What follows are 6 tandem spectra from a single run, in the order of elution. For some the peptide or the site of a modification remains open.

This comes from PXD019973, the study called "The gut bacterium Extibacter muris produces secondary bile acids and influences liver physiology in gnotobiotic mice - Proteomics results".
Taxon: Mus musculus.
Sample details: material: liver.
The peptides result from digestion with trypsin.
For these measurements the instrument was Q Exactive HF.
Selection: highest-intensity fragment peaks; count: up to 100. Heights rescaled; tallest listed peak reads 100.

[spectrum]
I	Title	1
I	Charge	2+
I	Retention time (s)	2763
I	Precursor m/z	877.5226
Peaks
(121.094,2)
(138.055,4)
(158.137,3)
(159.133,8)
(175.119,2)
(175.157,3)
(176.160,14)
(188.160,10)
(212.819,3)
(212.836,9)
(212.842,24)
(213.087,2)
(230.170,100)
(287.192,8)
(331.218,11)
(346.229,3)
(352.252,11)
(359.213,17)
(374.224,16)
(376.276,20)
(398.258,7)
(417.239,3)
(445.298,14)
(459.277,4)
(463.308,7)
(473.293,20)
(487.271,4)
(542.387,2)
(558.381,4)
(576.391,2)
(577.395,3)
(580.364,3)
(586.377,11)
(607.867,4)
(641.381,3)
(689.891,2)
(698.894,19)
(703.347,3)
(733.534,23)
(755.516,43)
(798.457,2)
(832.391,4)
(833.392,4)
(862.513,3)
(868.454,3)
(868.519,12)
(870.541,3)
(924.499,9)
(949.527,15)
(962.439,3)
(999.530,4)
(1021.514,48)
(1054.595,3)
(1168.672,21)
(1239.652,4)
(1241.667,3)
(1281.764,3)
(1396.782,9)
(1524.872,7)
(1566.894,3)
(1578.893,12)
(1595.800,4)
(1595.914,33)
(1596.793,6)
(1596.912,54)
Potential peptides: {"(tmt)-GSVLPNSDK(tmt)K(tmt) plus a sodium ion in place of a proton (+21.982 Da), site not determined": 0.90}
Explained peaks: 230.170: tag ion, 1021.514: b8, 733.534: y2, 1168.672: y6, 473.293: b3, 376.276: y1, 374.224: b2, 445.298: a3, 868.519: prec-H2O^2+, 586.377: b4, 287.192: b1, 558.381: a4, 870.541: y3, 346.229: a2, 1054.595: y5-NH3, 641.381: y7^2+, 1281.764: y7, 689.891: b9^2+

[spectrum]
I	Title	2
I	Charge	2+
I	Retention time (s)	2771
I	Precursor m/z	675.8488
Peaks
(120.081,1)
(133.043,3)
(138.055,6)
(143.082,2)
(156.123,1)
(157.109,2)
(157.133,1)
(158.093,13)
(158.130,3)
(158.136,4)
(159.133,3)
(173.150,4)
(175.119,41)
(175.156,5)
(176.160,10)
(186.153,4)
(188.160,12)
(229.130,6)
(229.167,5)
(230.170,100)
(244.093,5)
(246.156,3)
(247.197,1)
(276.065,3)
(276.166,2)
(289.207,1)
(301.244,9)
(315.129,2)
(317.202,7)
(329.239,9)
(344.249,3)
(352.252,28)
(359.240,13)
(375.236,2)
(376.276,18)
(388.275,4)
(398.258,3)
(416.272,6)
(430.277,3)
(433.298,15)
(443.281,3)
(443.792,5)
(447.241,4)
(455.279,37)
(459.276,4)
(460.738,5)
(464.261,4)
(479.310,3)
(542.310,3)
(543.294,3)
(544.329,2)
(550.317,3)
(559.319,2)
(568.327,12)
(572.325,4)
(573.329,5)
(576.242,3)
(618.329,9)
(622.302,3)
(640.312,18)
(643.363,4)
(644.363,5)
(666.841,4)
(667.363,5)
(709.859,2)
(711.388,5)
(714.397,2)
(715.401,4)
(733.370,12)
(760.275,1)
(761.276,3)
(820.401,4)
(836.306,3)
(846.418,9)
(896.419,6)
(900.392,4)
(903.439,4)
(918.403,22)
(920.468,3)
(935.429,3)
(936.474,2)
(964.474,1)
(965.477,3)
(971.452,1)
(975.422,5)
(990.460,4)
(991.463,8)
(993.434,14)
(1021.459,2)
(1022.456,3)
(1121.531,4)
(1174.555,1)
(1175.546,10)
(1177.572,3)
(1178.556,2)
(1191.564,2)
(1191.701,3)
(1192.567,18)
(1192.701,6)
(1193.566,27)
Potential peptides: {"(tmt)-SVSDYDGK(tmt) with a sodium ion in place of a proton (+21.982 Da); the site is not settled": 0.90}
Explained peaks: 230.170: tag ion, 918.403: b6, 640.312: b4, 376.276: y1, 433.298: y2, 317.202: b1, 416.272: b2, 975.422: b7, 711.388: y4, 666.841: prec-H2O^2+, 388.275: a2, 900.392: b6-H2O, 398.258: b2-H2O, 935.429: y6, 622.302: b4-H2O, 289.207: a1

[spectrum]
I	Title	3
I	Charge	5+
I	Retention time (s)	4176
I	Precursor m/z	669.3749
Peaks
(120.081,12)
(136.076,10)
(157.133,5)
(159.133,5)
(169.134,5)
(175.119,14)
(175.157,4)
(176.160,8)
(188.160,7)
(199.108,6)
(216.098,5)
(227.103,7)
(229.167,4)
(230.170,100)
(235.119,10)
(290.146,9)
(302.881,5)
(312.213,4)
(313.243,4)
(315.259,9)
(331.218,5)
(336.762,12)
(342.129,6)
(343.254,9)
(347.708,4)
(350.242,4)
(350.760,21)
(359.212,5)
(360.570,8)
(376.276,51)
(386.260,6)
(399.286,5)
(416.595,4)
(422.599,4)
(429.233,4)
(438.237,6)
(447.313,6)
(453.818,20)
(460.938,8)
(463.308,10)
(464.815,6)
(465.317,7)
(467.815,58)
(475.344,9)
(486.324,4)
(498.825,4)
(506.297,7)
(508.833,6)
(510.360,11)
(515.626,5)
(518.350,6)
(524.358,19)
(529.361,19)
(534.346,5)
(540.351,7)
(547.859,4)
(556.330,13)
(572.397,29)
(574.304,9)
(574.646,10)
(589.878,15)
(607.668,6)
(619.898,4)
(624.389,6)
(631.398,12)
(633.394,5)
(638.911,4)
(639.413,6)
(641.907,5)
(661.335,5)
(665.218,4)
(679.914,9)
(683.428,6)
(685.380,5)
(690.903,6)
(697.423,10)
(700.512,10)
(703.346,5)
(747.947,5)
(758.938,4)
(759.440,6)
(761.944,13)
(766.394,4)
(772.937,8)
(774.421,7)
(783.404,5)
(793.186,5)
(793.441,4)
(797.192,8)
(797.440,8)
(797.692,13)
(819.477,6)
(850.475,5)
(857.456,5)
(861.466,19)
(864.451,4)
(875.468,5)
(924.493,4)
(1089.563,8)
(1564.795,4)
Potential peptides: unknown

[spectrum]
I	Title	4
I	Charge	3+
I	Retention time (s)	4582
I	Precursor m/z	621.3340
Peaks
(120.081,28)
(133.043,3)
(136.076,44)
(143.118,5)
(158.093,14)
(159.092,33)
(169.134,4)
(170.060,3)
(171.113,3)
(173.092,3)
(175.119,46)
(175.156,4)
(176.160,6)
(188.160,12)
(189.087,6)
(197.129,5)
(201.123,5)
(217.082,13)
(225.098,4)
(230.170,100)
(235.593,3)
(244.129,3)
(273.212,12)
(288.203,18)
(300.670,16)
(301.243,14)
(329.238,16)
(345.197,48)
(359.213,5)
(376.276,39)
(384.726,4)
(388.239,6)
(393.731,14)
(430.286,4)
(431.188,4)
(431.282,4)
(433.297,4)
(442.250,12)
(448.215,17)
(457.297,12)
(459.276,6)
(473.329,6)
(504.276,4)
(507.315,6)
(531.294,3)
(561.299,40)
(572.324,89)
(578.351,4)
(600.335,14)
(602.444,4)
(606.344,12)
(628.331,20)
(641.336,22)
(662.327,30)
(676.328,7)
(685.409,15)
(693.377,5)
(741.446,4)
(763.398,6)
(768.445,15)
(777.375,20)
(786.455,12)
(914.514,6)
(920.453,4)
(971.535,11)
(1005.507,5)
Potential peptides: {"(tmt)-VQDLTAGGITDIGSER via the M+1 peak": 0.99}
Modifications: a TMT 6/10/11-plex tag on the N-terminus; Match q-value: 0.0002
Explained peaks: 230.170: tag ion, 572.324: b3, 175.119: y1, 561.299: y5, 777.375: y7, 448.215: y4, 329.238: b1, 685.409: b4, 768.445: b5-H2O, 301.243: a1, 158.093: y1-NH3, 457.297: b2, 786.455: b5, 971.535: b8, 676.328: y6, 914.514: b7, 431.188: y4-NH3

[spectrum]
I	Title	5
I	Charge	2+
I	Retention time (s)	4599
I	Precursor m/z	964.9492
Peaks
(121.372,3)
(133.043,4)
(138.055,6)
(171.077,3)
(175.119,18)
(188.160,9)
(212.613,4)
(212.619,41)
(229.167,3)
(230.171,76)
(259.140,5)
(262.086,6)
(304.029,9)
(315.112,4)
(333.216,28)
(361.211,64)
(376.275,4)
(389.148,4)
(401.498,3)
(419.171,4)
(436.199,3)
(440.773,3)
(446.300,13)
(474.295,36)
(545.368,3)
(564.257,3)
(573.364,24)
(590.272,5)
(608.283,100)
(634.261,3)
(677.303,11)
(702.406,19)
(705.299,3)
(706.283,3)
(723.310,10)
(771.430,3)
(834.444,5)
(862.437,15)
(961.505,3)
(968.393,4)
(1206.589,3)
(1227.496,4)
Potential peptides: {"(tmt)-MIVEC(cam)VMNN(deam)ATC(cam)TR": 0.99}
Modifications: a TMT 6/10/11-plex tag on the N-terminus, carbamidomethylation on C5, deamidation on N9 and carbamidomethylation on C12; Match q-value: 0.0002
Explained peaks: 608.283: y5, 230.171: tag ion, 361.211: b1, 474.295: b2, 333.216: a1, 573.364: b3, 702.406: b4, 175.119: y1, 862.437: b5, 446.300: a2, 723.310: y6, 262.086: int TC(cam), 259.140: y2-NH3, 590.272: y5-H2O, 834.444: a5, 419.171: y3-NH3, 133.043: immonium C(cam), 389.148: int VEC(cam), 968.393: y8, 1227.496: y10, 1206.589: b8, 705.299: y6-H2O, 706.283: y6-NH3, 436.199: y3, 961.505: b6, 545.368: a3

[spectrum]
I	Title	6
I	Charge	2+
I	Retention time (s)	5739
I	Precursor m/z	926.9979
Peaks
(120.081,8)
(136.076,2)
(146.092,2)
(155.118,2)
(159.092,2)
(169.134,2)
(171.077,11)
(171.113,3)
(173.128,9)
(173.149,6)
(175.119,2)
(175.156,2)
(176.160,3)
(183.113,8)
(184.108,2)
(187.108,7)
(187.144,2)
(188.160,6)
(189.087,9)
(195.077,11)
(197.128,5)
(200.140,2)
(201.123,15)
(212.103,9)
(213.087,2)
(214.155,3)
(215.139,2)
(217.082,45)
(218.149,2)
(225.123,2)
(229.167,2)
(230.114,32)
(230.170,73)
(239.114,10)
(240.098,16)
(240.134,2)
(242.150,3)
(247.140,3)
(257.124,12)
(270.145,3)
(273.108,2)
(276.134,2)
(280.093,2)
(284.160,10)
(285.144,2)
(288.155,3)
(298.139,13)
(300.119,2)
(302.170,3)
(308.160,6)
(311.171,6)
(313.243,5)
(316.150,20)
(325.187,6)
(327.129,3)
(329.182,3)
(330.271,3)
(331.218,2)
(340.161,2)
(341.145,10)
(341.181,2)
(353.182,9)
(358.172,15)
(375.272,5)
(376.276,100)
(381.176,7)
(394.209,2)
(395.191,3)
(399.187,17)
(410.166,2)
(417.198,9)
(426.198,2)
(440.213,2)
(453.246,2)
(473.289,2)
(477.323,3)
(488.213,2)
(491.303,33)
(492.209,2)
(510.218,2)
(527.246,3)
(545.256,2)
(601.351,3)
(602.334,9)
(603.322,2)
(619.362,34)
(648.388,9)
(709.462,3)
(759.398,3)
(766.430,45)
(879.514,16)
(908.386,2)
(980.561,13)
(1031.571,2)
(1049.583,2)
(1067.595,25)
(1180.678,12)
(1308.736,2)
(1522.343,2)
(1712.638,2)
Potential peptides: {"TDVTQQLSTLFQDK(tmt)": 0.99}
Modifications: a TMT 6/10/11-plex tag on K14; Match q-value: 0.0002
Explained peaks: 376.276: y1, 230.170: tag ion, 766.430: y4, 217.082: b2, 619.362: y3, 491.303: y2, 230.114: int TQ, 1067.595: y7, 316.150: b3, 399.187: b4-H2O, 879.514: y5, 201.123: int VT, 358.172: int TQQ, 980.561: y6, 298.139: b3-H2O, 257.124: int QQ, 1180.678: y8, 284.160: int LST-H2O, 189.087: a2, 417.198: b4, 173.128: int VT-CO, 602.334: y3-NH3, 212.103: int TQ-H2O, 183.113: int VT-H2O, 120.081: immonium F, 311.171: int VTQ-H2O, 197.128: int TL-H2O, 288.155: a3, 242.150: int QL, 329.182: int VTQ, 302.170: int LST, 214.155: int QL-CO, 601.351: y3-H2O, 527.246: b5-H2O, 1049.583: y7-H2O, 1308.736: y9, 215.139: int TL, 473.289: y2-H2O, 340.161: int TQQ-H2O, 545.256: b5, 276.134: int FQ, 187.144: int TL-CO